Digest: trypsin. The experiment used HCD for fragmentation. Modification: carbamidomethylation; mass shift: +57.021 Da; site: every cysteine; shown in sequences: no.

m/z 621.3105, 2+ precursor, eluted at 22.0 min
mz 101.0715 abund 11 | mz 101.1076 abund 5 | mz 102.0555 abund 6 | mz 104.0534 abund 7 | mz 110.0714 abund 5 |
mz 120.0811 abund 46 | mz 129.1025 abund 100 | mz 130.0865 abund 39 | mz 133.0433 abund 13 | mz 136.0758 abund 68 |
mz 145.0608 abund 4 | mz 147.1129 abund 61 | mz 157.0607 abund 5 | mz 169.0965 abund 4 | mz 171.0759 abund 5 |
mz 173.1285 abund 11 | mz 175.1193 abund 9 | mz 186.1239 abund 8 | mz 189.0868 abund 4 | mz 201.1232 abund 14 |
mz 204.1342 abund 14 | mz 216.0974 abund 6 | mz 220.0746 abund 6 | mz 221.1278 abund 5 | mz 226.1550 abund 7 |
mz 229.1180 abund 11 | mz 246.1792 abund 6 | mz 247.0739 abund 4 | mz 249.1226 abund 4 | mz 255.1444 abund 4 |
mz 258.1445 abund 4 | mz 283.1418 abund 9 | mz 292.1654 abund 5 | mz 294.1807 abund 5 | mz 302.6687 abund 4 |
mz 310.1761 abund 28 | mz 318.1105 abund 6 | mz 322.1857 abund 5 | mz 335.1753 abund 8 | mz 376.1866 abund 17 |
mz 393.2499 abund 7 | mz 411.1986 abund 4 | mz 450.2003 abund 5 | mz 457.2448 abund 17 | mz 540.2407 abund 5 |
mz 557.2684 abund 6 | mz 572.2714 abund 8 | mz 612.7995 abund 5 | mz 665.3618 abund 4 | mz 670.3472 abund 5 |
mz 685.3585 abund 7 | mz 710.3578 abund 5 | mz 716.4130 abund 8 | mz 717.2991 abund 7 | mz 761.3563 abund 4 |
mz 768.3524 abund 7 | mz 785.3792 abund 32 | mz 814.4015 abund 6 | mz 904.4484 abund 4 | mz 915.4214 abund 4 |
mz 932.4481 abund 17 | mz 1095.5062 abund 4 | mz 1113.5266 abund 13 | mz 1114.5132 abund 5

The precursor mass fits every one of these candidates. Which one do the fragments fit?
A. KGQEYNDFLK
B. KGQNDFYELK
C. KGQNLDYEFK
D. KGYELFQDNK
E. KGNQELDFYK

Result: E, KGNQELDFYK. In terms of matched b and y ions, the counts are 5 for A, 6 for B, 7 for C, 6 for D and 13 for E.

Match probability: 99%
Ion assignments:
101.07: Imm-Q
101.11: a1
102.06: Imm-E
120.08: Imm-F
129.10: y1-H2O
130.09: y1-NH3
136.08: Imm-Y
147.11: y1
169.10: b2-NH3
186.12: b2
201.12: internal LD-CO
229.12: internal LD
283.14: b3-NH3
292.17: y2-H2O
310.18: y2
376.19: internal LDF
411.20: b4-NH3
457.24: y3
540.24: b5-NH3
557.27: b5
572.27: y4
612.80: precursor-NH3 2+
670.35: b6
685.36: y5
768.35: b7-NH3
785.38: b7
814.40: y6
904.45: a8
915.42: b8-NH3
932.45: b8
1095.51: b9
1113.53: y9